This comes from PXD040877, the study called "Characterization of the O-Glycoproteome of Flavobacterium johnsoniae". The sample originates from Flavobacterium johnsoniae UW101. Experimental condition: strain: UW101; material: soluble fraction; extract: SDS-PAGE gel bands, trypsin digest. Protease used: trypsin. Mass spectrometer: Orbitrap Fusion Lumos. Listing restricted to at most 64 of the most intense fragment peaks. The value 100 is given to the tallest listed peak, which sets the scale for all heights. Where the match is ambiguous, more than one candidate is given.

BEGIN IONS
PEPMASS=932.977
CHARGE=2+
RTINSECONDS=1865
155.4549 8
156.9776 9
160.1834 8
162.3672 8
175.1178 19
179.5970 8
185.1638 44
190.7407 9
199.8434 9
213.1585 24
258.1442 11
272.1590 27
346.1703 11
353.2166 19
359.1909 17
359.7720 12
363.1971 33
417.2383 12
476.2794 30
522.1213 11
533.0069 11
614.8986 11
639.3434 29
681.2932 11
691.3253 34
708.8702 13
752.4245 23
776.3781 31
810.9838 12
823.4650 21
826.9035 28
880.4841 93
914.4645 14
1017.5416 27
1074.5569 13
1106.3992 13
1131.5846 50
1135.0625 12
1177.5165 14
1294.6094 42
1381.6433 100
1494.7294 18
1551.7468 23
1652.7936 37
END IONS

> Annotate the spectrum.
y1 +R at 175.1178; y3 +ST at 363.1971; y4 +L at 476.2794; y5 +Y at 639.3434; y6 +L at 752.4245; y7 +A at 823.4650; y8 +G at 880.4841; y9 +H at 1017.5416; y10 +G at 1074.5569; y11 +G at 1131.5846; y12 +M(diox) at 1294.6094; y13 +S at 1381.6433; y13 2+ at 691.3253; y14 +L at 1494.7294; y15 +G at 1551.7468; y15 2+ at 776.3781; y16 +T at 1652.7936; y16 2+ at 826.9035; b2 +VI at 213.1585; y3-NH3 at 346.1703; b4-H2O at 353.2166; a2 at 185.1638; internal GLS at 258.1442; internal ITG at 272.1590; internal TGLS at 359.1909

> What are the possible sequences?
VITGLSM(diox)GGHGALYLSTR
Assignment confidence: 90%
Runners-up: n/a

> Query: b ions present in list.
b2.